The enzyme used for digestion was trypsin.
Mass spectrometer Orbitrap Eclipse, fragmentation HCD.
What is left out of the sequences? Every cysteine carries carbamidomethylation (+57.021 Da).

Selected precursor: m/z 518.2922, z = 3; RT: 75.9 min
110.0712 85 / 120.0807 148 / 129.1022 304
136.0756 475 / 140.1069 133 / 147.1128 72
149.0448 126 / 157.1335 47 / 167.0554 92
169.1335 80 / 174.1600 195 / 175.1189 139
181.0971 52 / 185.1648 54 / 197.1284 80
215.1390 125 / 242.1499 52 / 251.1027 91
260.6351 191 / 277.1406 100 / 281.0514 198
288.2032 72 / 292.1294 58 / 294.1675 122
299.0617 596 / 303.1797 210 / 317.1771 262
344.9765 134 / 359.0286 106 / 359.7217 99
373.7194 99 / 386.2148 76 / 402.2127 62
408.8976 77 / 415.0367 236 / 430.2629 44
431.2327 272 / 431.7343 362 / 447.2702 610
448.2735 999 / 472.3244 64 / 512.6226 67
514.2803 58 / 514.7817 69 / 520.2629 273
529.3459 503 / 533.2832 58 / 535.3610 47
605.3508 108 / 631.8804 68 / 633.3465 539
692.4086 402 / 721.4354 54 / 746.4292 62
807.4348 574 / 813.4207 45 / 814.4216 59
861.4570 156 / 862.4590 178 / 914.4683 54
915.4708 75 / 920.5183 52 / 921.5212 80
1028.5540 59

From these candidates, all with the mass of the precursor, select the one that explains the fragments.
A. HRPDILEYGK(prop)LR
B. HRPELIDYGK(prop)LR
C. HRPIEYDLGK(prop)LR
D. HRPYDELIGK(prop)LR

HRPELIDYGK(prop)LR, labeled B.

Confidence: 0.90
Assigned peaks:
y6: 807.4348
b5: 633.3465
y4: 529.3459
immonium Y: 136.0756
y5: 692.4086
b4: 520.2629
b7^2: 431.2327
b5^2: 317.1771
b4^2: 260.6351
b7: 861.4570
y1: 175.1189
b2: 294.1675
a5: 605.3508
b2-NH3: 277.1406
b6^2: 373.7194
immonium H: 110.0712
y2: 288.2032
y3: 472.3244
b6: 746.4292
y7: 920.5183
int(GK(prop)): 242.1499